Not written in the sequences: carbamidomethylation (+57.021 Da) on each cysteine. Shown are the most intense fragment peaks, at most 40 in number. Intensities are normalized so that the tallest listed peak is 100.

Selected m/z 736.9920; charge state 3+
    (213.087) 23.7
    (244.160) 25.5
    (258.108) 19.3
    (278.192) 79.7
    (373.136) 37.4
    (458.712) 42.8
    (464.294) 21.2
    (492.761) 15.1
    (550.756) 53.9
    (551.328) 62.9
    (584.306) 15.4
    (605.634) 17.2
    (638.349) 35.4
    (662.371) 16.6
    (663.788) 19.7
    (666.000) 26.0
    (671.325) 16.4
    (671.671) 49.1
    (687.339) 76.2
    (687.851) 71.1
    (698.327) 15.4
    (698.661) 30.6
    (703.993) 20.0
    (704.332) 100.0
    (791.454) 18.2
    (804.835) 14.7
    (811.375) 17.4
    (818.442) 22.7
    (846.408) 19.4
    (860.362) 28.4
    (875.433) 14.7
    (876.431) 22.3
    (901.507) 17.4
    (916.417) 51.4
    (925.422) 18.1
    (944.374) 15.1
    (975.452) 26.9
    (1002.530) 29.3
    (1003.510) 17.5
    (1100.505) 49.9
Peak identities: 278.192 (y2 +PR[Label:13C(6)]) | 464.294 (y4 +SV) | 901.507 (b8) | 584.306 (b10++ +HE) | 944.374 (y8-H3PO4) | 804.835 (y14-H3PO4++) | 925.422 (y16-H3PO4++) | 244.160 (b2-H2O) | 704.332 (precursor-H3PO4+++)
Ranked matches:
1. K[Label:2H(4)]EIQNGNLHES[Phospho]DS[Phospho]ESVPR[Label:13C(6)], 85%
Precursor mass error: +2.1 ppm | Explained intensity: 24% | Protein match: Kinectin (KTN1, Q86UP2) | Observed mass: 2207.954 Da | Order not shown by the fragments: K1-L8, H9-E10, S11-E14, S15-V16, P17-R18

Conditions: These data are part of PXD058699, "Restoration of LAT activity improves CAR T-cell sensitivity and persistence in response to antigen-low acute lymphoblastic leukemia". The sample originates from Homo sapiens. Experimental condition: strain: Jurkat (CD22BBz CAR clone) co-incubated with NALM6; material: cells; time: 15 min co-incubation; extract: phosphopeptides (TiO2 and Fe-NTA enrichment); fraction: high pH fraction 6. The sample was digested using trypsin. Recorded with HCD fragmentation (instrument: Q Exactive HF-X).